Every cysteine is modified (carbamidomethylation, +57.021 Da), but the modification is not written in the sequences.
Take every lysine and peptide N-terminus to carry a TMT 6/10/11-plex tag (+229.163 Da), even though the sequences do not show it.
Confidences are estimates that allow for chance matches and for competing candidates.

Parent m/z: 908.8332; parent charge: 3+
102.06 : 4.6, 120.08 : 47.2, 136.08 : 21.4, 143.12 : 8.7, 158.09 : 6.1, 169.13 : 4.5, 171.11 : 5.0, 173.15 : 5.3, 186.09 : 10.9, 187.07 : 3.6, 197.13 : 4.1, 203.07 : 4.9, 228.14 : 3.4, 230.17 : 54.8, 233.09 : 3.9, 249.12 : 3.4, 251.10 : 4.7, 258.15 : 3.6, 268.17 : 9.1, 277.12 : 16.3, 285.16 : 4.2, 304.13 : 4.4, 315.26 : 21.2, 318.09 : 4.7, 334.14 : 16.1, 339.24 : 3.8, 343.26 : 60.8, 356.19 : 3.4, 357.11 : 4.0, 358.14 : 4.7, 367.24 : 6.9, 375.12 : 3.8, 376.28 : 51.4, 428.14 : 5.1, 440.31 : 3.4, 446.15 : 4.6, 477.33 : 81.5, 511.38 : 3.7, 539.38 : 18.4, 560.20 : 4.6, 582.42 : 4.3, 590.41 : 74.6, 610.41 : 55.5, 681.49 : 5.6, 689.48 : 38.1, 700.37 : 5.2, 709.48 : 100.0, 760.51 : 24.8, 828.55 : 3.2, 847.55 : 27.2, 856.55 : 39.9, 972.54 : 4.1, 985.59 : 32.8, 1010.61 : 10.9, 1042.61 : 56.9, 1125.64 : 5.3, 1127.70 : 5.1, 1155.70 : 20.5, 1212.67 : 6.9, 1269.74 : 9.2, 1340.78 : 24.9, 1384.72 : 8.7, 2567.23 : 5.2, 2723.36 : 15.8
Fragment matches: 376.28 y1+ +K | 477.33 y2+ +T | 590.41 y3+ +I | 689.48 y4+ +V | 760.51 y5+ +A | 847.55 y6+ +S | 1010.61 y7+ +Y | 1125.64 y8+ +D | 1212.67 y9+ +S | 1384.72 y11+ +GD | 343.26 b1+ +I | 440.31 b2+ +P | 539.38 b3+ +V | 610.41 b4+ +A | 709.48 b5+ +V | 856.55 b6+ +F | 985.59 b7+ +E | 1042.61 b8+ +G | 1155.70 b9+ +I | 1269.74 b10+ +N | 1340.78 b11+ +A | 315.26 a1+ | 511.38 a3+ | 582.42 a4+ | 681.49 a5+ | 828.55 a6+ | 1127.70 a9+ | 143.12 internal-VA-CO | 158.09 internal-NA-CO | 169.13 internal-PV-CO | 171.11 internal-VA | 186.09 internal-NA | 187.07 internal-EG | 197.13 internal-PV | 203.07 internal-DS | 228.14 internal-IN | 233.09 internal-YS-H2O | 249.12 internal-FE-CO | 251.10 internal-YS | 258.15 internal-SAV | 268.17 internal-PVA | 277.12 internal-FE | 285.16 internal-GIN | 318.09 internal-DSD | 334.14 internal-FEG | 356.19 internal-GINA | 358.14 internal-NAGD | 367.24 internal-PVAV | 375.12 internal-GDSD | 102.06 imm E | 120.08 imm F | 136.08 imm Y | 230.17 cleaved tag
Proposed peptides:
1. IPVAVFEGINAGDSDYSAVITK | 0.99
Molecular formula: C118[13C]8H200N26[15N]2O38 | Mass error: -0.4 ppm | Explained intensity: 94% | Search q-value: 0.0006 | Organism: Cupriavidus necator | Order not fixed by the main ion series: G12-D13

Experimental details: The sample was obtained from Cupriavidus necator H16. Sample details: strain: H16; material: cells. For digestion, trypsin was used. Measurements were performed with Q Exactive as the instrument. Note that fragments of known charge are reported as if singly charged.